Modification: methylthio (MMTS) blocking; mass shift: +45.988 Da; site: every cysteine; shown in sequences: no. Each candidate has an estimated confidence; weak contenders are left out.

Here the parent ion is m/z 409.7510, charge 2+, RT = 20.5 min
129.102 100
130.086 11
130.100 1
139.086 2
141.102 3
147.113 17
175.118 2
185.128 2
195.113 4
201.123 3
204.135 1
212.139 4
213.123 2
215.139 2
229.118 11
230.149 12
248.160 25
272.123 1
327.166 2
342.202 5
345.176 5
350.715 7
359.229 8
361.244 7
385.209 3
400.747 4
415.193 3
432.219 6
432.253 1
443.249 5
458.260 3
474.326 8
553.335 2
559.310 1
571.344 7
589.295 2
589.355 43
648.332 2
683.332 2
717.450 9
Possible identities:
#1 TKDLLTK, almost certain
PTMs: none; Chemical formula: C36H67N9O12; Calculated monoisotopic mass: 817.4909 Da; Bond coverage: 6 of 6; Stretches of unproven order: none
Explained peaks: 147.113 y1, 248.160 y2, 361.244 y3, 474.326 y4, 589.355 y5, 717.450 y6, 359.229 y6++, 230.149 b2, 345.176 b3, 458.260 b4, 571.344 b5, 129.102 y1-H2O, 130.086 y1-NH3, 350.715 y6-NH3++, 212.139 b2-H2O, 213.123 b2-NH3, 327.166 b3-H2O, 553.335 b5-H2O, 400.747 prec-H2O++, 201.123 DL-CO internal, 215.139 LT internal, 229.118 DL internal, 342.202 DLL internal, 443.249 DLLT internal

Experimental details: Organism of origin: Marchantia polymorpha. The digesting enzyme was trypsin. The peptide ions were fragmented by HCD; the mass spectrometer was Orbitrap Exploris 480.